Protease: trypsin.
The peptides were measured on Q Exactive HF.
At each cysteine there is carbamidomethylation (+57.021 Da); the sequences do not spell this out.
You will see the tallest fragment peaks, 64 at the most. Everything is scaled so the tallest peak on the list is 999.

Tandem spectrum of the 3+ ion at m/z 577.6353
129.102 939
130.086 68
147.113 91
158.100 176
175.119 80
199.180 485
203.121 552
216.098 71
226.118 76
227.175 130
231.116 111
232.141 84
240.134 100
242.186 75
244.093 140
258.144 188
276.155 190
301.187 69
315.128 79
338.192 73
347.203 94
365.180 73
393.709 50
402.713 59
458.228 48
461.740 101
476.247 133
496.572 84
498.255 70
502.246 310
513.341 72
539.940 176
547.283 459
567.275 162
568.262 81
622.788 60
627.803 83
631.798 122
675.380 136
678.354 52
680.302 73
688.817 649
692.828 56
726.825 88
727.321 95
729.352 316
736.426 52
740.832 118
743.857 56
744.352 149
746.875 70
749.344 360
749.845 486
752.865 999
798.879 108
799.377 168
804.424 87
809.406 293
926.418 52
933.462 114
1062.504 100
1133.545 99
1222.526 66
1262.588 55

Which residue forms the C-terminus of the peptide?
Residue: arginine (R).

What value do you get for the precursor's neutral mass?
Mass (neutral) 1729.884 Da, computed as (m/z − 1.00728) × 3.

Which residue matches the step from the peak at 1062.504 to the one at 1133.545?
The gap comes to 71.041. The residue that fits is alanine (A), residue mass 71.037.

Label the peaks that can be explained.
* 175.119 = y1 +R
* 347.203 = y3 +TA
* 476.247 = y4 +E
* 547.283 = y5 +A
* 675.380 = y6 +K
* 338.192 = y6²⁺
* 804.424 = y7 +E
* 402.713 = y7²⁺
* 933.462 = y8 +E
* 1062.504 = y9 +E
* 1133.545 = y10 +A
* 567.275 = y10²⁺
* 1262.588 = y11 +E
* 631.798 = y11²⁺
* 688.817 = y12²⁺ +N
* 752.865 = y13²⁺ +K
* 502.246 = y13³⁺
* 809.406 = y14²⁺ +L
* 539.940 = y14³⁺
* 227.175 = b2 +IL
* 393.709 = y7-H2O²⁺
* 622.788 = y11-H2O²⁺
* 680.302 = y12-NH3²⁺
* 743.857 = y13-H2O²⁺
* 744.352 = y13-NH3²⁺
* 199.180 = a2
* 216.098 = NE-CO internal
* 240.134 = EK-H2O internal
* 242.186 = LK internal
* 244.093 = NE internal
* 258.144 = EK internal
* 315.128 = NEA internal
* 458.228 = EEKA internal

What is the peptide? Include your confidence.
ILKNEAEEEKAETAR
Match confidence: 99%